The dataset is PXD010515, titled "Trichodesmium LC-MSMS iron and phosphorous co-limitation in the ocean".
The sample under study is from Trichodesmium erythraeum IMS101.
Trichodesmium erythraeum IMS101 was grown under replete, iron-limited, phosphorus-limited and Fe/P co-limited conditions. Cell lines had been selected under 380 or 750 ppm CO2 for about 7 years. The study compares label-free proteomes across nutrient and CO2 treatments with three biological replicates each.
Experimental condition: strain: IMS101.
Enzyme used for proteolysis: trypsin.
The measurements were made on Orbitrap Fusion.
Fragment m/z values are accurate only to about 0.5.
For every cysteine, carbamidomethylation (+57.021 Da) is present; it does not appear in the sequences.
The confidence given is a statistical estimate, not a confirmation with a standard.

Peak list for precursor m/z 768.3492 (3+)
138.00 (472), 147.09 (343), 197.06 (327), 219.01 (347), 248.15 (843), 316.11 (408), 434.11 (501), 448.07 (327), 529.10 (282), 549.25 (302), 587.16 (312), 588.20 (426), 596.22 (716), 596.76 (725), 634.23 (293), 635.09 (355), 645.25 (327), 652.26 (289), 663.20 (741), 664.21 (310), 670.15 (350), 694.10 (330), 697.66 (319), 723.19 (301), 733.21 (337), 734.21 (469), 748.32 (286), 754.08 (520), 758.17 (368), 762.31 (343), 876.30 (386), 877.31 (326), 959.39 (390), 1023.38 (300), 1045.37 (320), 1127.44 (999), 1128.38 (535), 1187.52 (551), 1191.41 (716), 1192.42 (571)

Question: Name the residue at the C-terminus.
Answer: Lysine, written K.

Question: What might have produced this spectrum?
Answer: AM(+15.99)FNDGVLTFPAM(+15.99)NVNDADTK
Match confidence: 99%

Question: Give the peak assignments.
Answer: y1 147.09, b2 219.01, y2 248.15, y4 434.11, y5 549.25, y11++ 596.22, b6-H2O 634.23, b6-NH3 635.09, b6 652.26, y6 663.20, y6 M+1 664.21, y12++ 670.15, b7-H2O 733.21, b7-NH3 734.21, y7 762.31, y8 876.30, y9 1023.38, y11 1191.41, y11 M+1 1192.42